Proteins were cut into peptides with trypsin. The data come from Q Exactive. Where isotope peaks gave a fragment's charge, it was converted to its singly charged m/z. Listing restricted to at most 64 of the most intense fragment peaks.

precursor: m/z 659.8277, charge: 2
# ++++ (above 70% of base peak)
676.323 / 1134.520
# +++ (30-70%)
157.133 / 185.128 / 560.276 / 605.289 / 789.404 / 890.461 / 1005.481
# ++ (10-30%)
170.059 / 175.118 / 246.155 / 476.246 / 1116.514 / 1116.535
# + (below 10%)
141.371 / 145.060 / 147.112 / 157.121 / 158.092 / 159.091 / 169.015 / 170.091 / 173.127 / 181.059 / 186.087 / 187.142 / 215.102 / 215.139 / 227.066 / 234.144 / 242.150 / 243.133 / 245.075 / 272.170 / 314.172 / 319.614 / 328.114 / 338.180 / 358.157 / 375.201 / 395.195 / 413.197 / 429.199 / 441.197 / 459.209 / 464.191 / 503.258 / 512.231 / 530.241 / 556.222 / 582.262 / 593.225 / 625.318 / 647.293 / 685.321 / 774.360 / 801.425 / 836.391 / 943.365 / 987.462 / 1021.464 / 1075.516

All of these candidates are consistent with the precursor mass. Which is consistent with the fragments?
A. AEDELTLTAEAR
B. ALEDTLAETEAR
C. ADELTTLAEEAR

B fits best. Matched b and y ions per candidate: 3 for A, 14 for B and 7 for C.

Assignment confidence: secure
Labelled peaks: 175.118 y1 | 246.155 y2 | 375.201 y3 | 476.246 y4 | 605.289 y5 | 676.323 y6 | 789.404 y7 | 890.461 y8 | 1005.481 y9 | 1134.520 y10 | 185.128 b2 | 314.172 b3 | 429.199 b4 | 530.241 b5 | 158.092 y1-NH3 | 987.462 y9-H2O | 1116.514 y10-H2O | 512.231 b5-H2O | 625.318 b6-H2O | 157.133 a2 | 187.142 internal-TL-CO | 215.139 internal-TL | 227.066 internal-ED-H2O | 243.133 internal-LE | 245.075 internal-ED | 358.157 internal-LED | 459.209 internal-LEDT